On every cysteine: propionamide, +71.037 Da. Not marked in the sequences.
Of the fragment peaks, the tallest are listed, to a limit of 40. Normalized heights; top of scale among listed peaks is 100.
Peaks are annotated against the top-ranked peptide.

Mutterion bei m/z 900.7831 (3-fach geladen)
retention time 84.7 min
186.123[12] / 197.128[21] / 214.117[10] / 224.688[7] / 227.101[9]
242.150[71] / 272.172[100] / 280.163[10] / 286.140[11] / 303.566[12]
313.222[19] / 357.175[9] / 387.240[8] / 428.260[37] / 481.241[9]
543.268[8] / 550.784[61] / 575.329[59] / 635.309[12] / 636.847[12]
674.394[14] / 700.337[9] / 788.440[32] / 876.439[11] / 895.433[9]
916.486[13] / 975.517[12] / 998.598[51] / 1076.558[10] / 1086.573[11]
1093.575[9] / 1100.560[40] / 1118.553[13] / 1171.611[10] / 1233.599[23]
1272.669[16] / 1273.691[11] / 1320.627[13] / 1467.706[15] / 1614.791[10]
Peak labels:
| m/z | ion |
|---|---|
| 186.12 | y3++ |
| 197.13 | int VP |
| 214.12 | int NV |
| 242.15 | b3 |
| 272.17 | y2 |
| 286.14 | int AVD |
| 428.26 | y4 |
| 481.24 | int GYLF |
| 575.33 | y5 |
| 674.39 | y6 |
| 788.44 | y7 |
| 916.49 | y8 |
| 1086.57 | b11 |
| 1118.55 | y9 |
| 1233.60 | y10 |
| 1320.63 | y11 |
| 1467.71 | y12 |
| 1614.79 | y13 |
Peptide call: GIAVDPTVGYLFFSDW(ox)QNVFGVPR (prob. 90%)
Calculated mass: 2699.3384 Da
Intensity explained: 57%
Cleavages seen: 13 of 23
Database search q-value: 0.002
From protein: Low-density lipoprotein receptor-related protein 2 (LRP2, F1N6H1)
Species: Bos taurus
Order not fixed by the main ion series: G1-A3, V4-L11, P23-R24

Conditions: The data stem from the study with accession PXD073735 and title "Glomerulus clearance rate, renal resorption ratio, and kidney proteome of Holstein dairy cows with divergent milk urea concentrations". Biological source: Bos taurus. Recorded for this sample: strain: German Holstein; material: kidney cortex and medulla; medium: total mixed ration, 15% crude protein. The protease here was trypsin. Data were collected on Q Exactive HF.